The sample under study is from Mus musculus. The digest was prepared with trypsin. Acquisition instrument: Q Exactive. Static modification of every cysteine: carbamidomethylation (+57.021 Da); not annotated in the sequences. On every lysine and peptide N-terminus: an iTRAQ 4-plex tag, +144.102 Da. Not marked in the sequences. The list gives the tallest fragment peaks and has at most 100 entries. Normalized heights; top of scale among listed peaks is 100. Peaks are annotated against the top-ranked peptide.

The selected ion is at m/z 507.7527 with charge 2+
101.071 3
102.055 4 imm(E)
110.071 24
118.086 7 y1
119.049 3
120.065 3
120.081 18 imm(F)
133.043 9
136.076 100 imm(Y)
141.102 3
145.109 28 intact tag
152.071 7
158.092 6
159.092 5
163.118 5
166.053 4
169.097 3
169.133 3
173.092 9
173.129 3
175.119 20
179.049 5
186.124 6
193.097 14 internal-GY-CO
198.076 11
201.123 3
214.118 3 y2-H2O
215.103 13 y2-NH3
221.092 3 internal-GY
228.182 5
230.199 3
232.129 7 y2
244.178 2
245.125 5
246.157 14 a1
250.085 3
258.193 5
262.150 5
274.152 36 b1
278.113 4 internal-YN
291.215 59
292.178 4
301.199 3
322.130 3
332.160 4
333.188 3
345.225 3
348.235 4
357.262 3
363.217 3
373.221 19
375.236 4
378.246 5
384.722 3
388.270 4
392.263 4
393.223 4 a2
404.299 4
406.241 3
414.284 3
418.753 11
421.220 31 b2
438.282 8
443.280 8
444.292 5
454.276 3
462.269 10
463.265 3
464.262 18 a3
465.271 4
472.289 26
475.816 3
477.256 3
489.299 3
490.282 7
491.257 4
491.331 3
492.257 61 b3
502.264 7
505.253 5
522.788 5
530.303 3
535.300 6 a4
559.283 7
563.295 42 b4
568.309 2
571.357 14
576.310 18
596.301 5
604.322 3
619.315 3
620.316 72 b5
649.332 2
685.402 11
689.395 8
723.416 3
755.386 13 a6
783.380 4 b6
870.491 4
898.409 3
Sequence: EFAAGYNV
How sure: 0.99
Next best: none close
Mods: only the fixed ones | Chemical formula: C44[13C]3H67N10[15N]O14 | Calculated monoisotopic mass: 1013.4940 Da | Precursor mass error: -3.1 ppm | Matched intensity: 50% | Measured neutral mass: 1013.491 Da | Cleavage: one end was not made by the enzyme